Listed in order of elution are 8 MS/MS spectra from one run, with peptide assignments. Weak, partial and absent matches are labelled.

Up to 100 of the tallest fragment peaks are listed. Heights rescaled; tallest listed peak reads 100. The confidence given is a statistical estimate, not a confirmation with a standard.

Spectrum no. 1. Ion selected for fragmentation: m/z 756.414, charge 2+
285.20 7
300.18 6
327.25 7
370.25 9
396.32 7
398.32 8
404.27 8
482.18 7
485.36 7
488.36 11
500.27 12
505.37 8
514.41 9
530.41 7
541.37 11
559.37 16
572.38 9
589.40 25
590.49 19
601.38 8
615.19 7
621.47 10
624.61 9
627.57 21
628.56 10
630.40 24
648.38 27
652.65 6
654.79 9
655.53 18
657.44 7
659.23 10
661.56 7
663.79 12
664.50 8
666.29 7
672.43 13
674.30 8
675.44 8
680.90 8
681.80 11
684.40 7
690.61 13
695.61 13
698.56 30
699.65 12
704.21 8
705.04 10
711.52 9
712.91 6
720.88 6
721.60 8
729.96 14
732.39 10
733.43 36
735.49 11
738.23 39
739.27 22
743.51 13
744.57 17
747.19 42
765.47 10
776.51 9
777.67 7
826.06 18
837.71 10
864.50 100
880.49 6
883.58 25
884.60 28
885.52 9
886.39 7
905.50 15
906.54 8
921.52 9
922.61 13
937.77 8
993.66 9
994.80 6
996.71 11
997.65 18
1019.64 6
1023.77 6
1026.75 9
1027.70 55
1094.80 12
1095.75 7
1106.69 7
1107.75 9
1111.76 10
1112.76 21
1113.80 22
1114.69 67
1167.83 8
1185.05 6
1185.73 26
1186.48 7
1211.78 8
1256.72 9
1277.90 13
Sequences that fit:
  IAAAASYLPLSDSPK[Label:13C(6)15N(2)] (prob. 0.99)
Theoretical neutral mass: 1510.8123 Da
Intensity explained: 33%
Bond coverage: 7 of 14
Protein match: Diadenylate cyclase (dacA, A0A0H3K9U9)
Residues: 186-200
Organism: Staphylococcus aureus
Ion assignments: 327.25 (b_4); 370.25 (a_5); 398.32 (b_5); 485.36 (b_6); 514.41 (y_9++); 541.37 (y_5); 630.40 (b_7-H2O); 648.38 (b_7); 664.50 (y_13++); 733.43 (y_7-H2O or a_8); 743.51 (b_8-H2O); 747.19 (p-H2O++); 864.50 (y_8); 1027.70 (y_9); 1114.69 (y_10); 1167.83 (y_11-H2O); 1185.73 (y_11); 1256.72 (y_12)

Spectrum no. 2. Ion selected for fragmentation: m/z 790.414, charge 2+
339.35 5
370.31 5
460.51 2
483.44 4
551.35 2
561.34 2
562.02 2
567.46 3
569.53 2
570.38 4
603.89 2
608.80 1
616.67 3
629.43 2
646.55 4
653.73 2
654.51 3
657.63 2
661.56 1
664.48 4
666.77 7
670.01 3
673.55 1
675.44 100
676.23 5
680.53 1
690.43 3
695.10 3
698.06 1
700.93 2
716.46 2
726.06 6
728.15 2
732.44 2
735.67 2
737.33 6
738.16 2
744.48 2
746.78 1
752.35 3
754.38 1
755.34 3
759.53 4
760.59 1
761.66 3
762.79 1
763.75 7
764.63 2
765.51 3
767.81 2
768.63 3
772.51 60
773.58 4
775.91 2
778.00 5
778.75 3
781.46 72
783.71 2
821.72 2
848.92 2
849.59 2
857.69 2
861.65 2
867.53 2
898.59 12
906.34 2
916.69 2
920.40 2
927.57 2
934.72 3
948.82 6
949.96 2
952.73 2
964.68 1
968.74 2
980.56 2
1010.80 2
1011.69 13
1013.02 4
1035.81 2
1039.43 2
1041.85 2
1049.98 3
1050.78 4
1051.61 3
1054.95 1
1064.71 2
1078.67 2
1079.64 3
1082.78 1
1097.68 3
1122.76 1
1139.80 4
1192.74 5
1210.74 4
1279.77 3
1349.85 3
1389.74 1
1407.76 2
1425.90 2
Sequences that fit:
  ETPLQLDHYLSQK[Label:13C(6)15N(2)] (prob. 0.99)
Theoretical neutral mass: 1578.8133 Da
Intensity explained: 52%
Bond coverage: 9 of 12
Protein match: L-threonine dehydratase biosynthetic IlvA (ilvA, Q99SJ1)
Residues: 25-37
Organism: Staphylococcus aureus
Ion assignments: 370.31 (y_3); 483.44 (y_4); 551.35 (b_5-H2O); 570.38 (y_9++); 629.43 (y_5-NH3); 646.55 (y_5); 654.51 (a_6); 664.48 (b_6-H2O); 675.44 (y_11++); 726.06 (y_12++); 765.51 (y_6-H2O); 781.46 (p-H2O++); 898.59 (y_7); 934.72 (b_8); 1011.69 (y_8); 1079.64 (b_9-H2O); 1097.68 (b_9); 1139.80 (y_9); 1192.74 (b_10-H2O); 1210.74 (b_10); 1279.77 (b_11-H2O); 1349.85 (y_11); 1407.76 (b_12-H2O); 1425.90 (b_12)

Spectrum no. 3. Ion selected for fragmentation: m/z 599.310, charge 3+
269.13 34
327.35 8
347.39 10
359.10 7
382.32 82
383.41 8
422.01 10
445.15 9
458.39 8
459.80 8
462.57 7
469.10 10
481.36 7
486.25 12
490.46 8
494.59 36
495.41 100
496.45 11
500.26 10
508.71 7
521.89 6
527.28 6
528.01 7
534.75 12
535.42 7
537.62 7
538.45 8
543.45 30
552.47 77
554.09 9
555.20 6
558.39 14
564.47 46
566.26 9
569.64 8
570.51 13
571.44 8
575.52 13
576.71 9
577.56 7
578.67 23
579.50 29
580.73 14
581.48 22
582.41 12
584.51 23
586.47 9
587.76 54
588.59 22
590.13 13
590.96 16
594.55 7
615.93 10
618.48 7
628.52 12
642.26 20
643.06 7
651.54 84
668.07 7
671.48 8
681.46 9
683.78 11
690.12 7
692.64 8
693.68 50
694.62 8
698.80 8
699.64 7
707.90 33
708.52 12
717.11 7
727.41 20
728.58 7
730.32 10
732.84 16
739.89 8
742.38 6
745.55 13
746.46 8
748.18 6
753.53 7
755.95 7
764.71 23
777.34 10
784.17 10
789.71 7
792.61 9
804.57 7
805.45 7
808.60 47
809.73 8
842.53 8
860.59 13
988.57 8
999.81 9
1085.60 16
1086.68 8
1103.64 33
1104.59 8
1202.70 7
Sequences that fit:
  EAHPYFDQDVVIIGGK[Label:13C(6)15N(2)] (prob. 0.99)
Theoretical neutral mass: 1794.9032 Da
Intensity explained: 50%
Bond coverage: 10 of 15
Protein match: Pyridine nucleotide-disulphide oxidoreductase (NWMN_1388, A0A0H3K8L5)
Residues: 150-165
Organism: Staphylococcus aureus
Ion assignments: 269.13 (y_3); 347.39 (y_7++); 382.32 (y_4); 383.41 (y_4 isotope); 469.10 (y_9++); 494.59 (b_8++); 495.41 (y_5); 496.45 (y_5 isotope); 543.45 (b_9-H2O++); 552.47 (b_9++); 594.55 (y_6); 651.54 (b_11++); 681.46 (y_12++); 693.68 (y_7); 694.62 (y_7 isotope); 707.90 (b_12++); 727.41 (b_6-H2O); 728.58 (b_6-H2O isotope); 730.32 (y_13++); 745.55 (b_6); 746.46 (b_6 isotope); 764.71 (b_13++); 784.17 (b_14-H2O++); 808.60 (y_8); 809.73 (y_8 isotope); 860.59 (b_7); 988.57 (b_8); 1103.64 (b_9); 1104.59 (b_9 isotope); 1202.70 (b_10)

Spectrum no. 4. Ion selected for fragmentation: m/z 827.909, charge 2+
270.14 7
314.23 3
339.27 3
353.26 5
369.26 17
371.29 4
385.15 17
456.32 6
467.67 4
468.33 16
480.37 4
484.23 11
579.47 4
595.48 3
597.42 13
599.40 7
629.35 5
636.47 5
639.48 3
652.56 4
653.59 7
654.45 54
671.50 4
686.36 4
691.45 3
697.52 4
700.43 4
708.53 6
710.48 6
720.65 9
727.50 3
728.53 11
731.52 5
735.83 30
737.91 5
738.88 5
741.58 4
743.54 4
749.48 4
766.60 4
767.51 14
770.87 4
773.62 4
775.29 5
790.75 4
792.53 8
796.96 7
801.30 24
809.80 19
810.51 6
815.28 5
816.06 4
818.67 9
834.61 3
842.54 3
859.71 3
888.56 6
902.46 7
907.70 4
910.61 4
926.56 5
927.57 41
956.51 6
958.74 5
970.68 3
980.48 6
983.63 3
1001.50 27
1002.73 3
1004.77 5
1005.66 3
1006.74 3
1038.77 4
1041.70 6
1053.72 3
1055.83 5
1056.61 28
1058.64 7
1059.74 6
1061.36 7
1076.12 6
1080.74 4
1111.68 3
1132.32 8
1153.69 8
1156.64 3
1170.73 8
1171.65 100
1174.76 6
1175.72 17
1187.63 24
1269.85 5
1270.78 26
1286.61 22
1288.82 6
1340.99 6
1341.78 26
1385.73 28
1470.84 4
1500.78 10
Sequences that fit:
  AIEAVDEC[Carbamidomethyl]LGEVVDK[Label:13C(6)15N(2)] (prob. 0.99)
Theoretical neutral mass: 1653.8011 Da
Intensity explained: 63%
Bond coverage: 14 of 14
Protein match: 2,3-bisphosphoglycerate-independent phosphoglycerate mutase (gpmI, P64269)
Residues: 411-425
Organism: Staphylococcus aureus
Ion assignments: 270.14 (y_2); 314.23 (b_3); 369.26 (y_3); 385.15 (b_4); 456.32 (a_5); 468.33 (y_4); 484.23 (b_5); 579.47 (y_5-H2O); 597.42 (y_5); 599.40 (b_6); 636.47 (y_6-H2O); 654.45 (y_6); 700.43 (a_7); 710.48 (b_7-H2O); 728.53 (b_7); 735.83 (y_13++); 749.48 (y_7-H2O); 767.51 (y_7); 792.53 (y_14++); 888.56 (b_8); 910.61 (y_8-NH3); 927.57 (y_8); 1001.50 (b_9); 1056.61 (y_9); 1058.64 (b_10); 1059.74 (b_10 isotope); 1153.69 (y_10-H2O); 1171.65 (y_10); 1187.63 (b_11); 1270.78 (y_11); 1286.61 (b_12); 1341.78 (y_12); 1385.73 (b_13); 1470.84 (y_13); 1500.78 (b_14)

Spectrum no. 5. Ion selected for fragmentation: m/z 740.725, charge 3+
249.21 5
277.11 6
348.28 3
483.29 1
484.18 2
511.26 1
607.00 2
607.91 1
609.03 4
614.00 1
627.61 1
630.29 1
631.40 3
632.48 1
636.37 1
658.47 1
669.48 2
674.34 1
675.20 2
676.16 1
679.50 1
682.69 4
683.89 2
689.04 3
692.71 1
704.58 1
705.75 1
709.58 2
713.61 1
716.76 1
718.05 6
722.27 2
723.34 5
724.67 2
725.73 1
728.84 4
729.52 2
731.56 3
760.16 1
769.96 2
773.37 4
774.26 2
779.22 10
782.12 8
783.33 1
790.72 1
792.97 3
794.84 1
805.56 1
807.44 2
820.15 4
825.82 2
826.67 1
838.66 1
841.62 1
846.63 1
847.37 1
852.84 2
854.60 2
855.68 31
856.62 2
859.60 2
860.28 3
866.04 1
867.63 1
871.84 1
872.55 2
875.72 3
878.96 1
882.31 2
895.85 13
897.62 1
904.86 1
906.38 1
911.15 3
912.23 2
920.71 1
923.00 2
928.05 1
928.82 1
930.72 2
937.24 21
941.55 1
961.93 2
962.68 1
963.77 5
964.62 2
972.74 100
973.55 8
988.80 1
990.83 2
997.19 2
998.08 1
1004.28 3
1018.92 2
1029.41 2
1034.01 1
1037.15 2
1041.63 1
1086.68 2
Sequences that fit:
  YIAYFQAFTNTHAPVEVLK[Label:13C(6)15N(2)] (prob. 0.99)
Theoretical neutral mass: 2219.1506 Da
Intensity explained: 50%
Bond coverage: 7 of 18
Protein match: Uncharacterized protein (NWMN_1653, A0A0H3KDD9)
Residues: 91-109
Organism: Staphylococcus aureus
Ion assignments: 277.11 (b_2); 348.28 (b_3); 609.03 (y_11++); 682.69 (y_12++); 718.05 (y_13++); 782.12 (y_14++); 855.68 (y_15++); 937.24 (y_16++); 972.74 (y_17++); 1004.28 (b_8)

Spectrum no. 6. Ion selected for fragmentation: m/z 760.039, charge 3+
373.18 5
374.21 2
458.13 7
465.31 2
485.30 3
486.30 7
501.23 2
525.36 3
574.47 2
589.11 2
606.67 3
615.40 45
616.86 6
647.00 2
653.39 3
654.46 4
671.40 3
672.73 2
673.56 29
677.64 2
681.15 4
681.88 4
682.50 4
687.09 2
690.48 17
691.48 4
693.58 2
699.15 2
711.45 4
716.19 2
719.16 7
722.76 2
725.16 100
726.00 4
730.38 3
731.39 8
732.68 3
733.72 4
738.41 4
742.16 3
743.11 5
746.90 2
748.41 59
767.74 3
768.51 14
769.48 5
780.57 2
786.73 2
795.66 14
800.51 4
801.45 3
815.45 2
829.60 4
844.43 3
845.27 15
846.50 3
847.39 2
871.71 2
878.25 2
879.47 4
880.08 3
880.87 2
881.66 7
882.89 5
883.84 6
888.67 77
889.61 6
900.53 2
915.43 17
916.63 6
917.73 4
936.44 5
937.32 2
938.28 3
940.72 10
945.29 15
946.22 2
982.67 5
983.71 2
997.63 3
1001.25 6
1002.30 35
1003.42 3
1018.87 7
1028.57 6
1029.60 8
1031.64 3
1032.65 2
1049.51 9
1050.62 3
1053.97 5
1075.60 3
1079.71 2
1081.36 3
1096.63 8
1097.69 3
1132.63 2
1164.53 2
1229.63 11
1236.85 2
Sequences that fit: unknown

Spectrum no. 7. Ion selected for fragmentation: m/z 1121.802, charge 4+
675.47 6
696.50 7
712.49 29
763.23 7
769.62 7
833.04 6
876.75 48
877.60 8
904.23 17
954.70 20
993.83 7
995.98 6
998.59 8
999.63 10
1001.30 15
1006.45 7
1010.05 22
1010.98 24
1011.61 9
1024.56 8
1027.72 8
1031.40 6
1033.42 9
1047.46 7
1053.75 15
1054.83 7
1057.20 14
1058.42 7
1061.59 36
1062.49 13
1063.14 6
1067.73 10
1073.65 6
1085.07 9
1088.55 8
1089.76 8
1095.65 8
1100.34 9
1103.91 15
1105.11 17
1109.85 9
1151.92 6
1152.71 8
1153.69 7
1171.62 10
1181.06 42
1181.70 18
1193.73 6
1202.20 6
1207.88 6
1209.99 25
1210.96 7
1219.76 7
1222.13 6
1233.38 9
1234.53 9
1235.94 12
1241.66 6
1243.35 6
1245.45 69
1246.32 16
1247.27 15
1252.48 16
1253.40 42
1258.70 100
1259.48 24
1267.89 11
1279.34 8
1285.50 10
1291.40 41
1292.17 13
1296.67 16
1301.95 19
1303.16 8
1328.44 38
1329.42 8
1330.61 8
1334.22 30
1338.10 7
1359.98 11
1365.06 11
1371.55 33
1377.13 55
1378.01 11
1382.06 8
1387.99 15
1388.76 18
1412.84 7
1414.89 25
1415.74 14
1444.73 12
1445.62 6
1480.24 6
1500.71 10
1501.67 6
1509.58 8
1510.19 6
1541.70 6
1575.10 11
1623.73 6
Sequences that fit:
  GK[Label:13C(6)15N(2)]EIYIPLNNDAMENGDLGAINLLTNSDVDQYTDTPSYK[Label:13C(6)15N(2)]R[Label:13C(6)15N(4)] (prob. 0.90)
Theoretical neutral mass: 4483.1700 Da
Intensity explained: 25%
Bond coverage: 10 of 39
Protein match: Putative formate dehydrogenase SAV2309 (SAV2309, Q931G2)
Residues: 892-931
Organism: Staphylococcus aureus
Ion assignments: 712.49 (b_6); 769.62 (y_6); 954.70 (y_16++); 998.59 (b_18++); 1010.98 (y_17++); 1053.75 (b_20-H2O++); 1067.73 (y_18++); 1181.06 (y_20++); 1245.45 (y_22++); 1258.70 (y_34+++ or y_10-H2O); 1301.95 (y_23++); 1444.73 (y_26++); 1575.10 (y_28++)

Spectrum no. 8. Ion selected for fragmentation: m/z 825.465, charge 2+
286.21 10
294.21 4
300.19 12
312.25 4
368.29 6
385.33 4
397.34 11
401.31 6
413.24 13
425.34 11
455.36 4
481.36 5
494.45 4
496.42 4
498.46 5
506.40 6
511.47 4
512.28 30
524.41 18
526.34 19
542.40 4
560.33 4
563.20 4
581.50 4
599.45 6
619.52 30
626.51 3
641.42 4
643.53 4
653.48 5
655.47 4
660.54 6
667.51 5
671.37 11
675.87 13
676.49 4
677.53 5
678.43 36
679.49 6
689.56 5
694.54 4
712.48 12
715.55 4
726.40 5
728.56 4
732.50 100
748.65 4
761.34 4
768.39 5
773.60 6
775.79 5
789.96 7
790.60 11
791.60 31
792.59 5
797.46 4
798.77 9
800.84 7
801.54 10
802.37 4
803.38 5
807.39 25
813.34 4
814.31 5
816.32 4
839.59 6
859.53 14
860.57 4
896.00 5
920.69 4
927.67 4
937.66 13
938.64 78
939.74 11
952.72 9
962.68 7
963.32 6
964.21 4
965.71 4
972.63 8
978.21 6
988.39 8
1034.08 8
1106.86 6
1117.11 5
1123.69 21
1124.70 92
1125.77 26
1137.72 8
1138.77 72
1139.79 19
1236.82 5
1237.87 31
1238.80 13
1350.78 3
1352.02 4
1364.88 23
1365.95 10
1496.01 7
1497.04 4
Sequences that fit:
  ADLLLWFLR[Label:13C(6)15N(4)]PEMK[Label:13C(6)15N(2)] (prob. 0.99)
Theoretical neutral mass: 1648.9130 Da
Intensity explained: 65%
Bond coverage: 10 of 12
Protein match: Coproheme decarboxylase (chdC, A6QEP0)
Residues: 68-80
Organism: Staphylococcus aureus
Ion assignments: 286.21 (y_2); 300.19 (b_3); 385.33 (a_4); 397.34 (y_3-H2O); 413.24 (b_4); 498.46 (a_5); 512.28 (y_4); 526.34 (b_5); 619.52 (y_9++); 675.87 (y_10++); 678.43 (y_5); 679.49 (y_5 isotope); 694.54 (b_6-H2O); 712.48 (b_6); 732.50 (y_11++); 773.60 (y_6-H2O); 791.60 (y_6); 792.59 (y_6 isotope); 859.53 (b_7); 860.57 (b_7 isotope); 938.64 (y_7); 939.74 (y_7 isotope); 972.63 (b_8); 1124.70 (y_8); 1125.77 (y_8 isotope); 1138.77 (b_9); 1139.79 (b_9 isotope); 1237.87 (y_9); 1238.80 (y_9 isotope); 1350.78 (y_10); 1364.88 (b_11); 1365.95 (b_11 isotope); 1496.01 (b_12); 1497.04 (b_12 isotope)

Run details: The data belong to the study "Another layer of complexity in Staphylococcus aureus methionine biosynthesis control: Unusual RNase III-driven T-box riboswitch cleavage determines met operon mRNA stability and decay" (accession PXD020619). The sample originates from Staphylococcus aureus subsp. aureus str. Newman. Digest: trypsin. Acquired with CID fragmentation. Fragment m/z values are accurate only to about 0.5.